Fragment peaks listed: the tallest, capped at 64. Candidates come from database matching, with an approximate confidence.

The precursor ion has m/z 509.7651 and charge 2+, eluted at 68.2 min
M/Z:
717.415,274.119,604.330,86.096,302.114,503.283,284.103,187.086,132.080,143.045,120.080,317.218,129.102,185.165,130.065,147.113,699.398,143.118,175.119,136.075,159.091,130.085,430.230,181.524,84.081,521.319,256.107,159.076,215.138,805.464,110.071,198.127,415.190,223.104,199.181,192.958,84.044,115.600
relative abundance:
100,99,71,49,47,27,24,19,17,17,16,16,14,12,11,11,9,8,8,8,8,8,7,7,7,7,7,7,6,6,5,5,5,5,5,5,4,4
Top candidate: DWLTGEGLK (99%)
Modifications: none
Theoretical neutral mass: 1017.5131 Da
Precursor mass error: +2.5 ppm
Explained intensity: 73%
From protein: Formin FRM1 (FRM1, S8F5G6)
Protein positions: 4498-4506
Order not fixed by the main ion series: D1-W2, G5-E6, G7-L8
Fragment assignments:
717.415 → y7
274.119 → a2
604.330 → y6
86.096 → imm(L/I)
302.114 → b2
503.283 → y5
284.103 → b2-H2O
317.218 → y3
129.102 → y1-H2O
147.113 → y1
699.398 → y7-H2O
159.091 → imm(W)
130.085 → y1-NH3
84.081 → imm(K-NH3)
159.076 → internal TG
215.138 → internal LT
84.044 → imm(E-H2O)

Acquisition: Sample species: Toxoplasma gondii ME49. Sample conditions: strain: ME49; extract: in-gel tryptic digest. Protease: trypsin. Measurements were performed with Orbitrap Eclipse as the instrument.